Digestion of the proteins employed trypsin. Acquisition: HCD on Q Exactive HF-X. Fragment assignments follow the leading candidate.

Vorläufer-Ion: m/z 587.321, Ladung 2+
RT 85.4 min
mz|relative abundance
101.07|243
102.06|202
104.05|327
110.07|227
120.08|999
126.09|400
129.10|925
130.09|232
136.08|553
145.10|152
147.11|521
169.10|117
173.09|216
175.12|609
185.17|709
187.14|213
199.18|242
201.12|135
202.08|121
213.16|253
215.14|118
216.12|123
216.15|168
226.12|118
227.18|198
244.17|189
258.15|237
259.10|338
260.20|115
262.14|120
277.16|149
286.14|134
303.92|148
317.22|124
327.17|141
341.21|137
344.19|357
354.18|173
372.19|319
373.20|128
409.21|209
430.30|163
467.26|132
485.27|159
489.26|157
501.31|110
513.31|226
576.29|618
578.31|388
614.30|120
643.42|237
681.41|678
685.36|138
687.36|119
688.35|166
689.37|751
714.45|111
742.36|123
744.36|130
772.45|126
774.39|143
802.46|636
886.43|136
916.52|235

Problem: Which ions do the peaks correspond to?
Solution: 175.12 = y1; 489.26 = y3; 576.29 = y4; 689.37 = y5; 802.46 = y6; 202.08 = b3; 259.10 = b4; 372.19 = b5; 354.18 = b5-H2O; 467.26 = b6-H2O; 344.19 = a5; 101.07 = immonium Q

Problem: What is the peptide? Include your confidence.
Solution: SGGGLLLSWQR
Est. probability: 0.99
Likely co-fragmented peptide: KMGAPEAGMAEYLFDK/3 at m/z 586.61, with 147.11 = y1; 262.14 = y2; 409.21 = y3; 614.30 = b6; 685.36 = y5; 742.36 = b8